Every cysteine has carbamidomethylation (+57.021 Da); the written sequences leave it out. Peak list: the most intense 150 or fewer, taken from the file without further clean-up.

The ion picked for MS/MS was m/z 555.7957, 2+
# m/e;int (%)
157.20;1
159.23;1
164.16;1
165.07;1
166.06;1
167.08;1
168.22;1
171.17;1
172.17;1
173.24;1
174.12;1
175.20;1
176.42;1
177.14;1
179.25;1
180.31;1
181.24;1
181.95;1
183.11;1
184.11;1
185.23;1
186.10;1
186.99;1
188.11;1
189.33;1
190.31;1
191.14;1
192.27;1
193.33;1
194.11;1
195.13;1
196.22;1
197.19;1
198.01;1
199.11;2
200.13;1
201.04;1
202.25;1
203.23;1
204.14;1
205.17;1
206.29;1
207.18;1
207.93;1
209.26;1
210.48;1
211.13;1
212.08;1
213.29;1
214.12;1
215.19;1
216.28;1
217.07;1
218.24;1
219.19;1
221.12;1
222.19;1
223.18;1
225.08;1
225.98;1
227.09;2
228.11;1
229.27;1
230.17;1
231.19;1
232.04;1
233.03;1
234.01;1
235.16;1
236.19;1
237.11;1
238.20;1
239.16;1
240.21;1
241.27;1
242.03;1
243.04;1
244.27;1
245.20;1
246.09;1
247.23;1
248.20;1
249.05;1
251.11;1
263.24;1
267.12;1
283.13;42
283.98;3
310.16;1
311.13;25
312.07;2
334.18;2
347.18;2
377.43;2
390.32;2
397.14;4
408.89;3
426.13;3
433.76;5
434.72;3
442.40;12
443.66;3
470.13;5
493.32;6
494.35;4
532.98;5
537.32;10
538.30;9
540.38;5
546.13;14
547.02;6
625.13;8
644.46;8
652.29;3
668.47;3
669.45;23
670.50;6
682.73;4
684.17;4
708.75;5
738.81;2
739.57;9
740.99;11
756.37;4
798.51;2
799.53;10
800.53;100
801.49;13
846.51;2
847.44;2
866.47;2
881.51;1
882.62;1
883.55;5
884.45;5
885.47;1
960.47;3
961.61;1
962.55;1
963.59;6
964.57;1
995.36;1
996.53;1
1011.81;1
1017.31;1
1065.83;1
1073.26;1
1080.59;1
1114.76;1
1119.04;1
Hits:
1. FYMYEILK(+4.03): moderate, 65%
2. FYMYELLK(+4.03): very low, 30%
The sequence fits with Ile and with Leu.
Neutral mass: 1109.577 Da
Peak assignments, assuming the first: y5 at 669.45, y6 at 800.53, y7 at 963.59, b2 at 311.13, b3 at 442.40, b6 at 847.44, b7 at 960.47, a2 at 283.13, y5 isotope at 670.50, y6 isotope at 801.49, b7 isotope at 961.61, y7 isotope at 964.57

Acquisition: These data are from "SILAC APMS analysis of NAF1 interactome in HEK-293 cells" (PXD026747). The material is from Homo sapiens. Sample details: strain: Flp-In T-REx 293; material: cells; time: 3 h induction. Proteins were digested with trypsin. Data acquired on LTQ Orbitrap Elite. Fragment masses are of low resolution, good to about 0.5 m/z.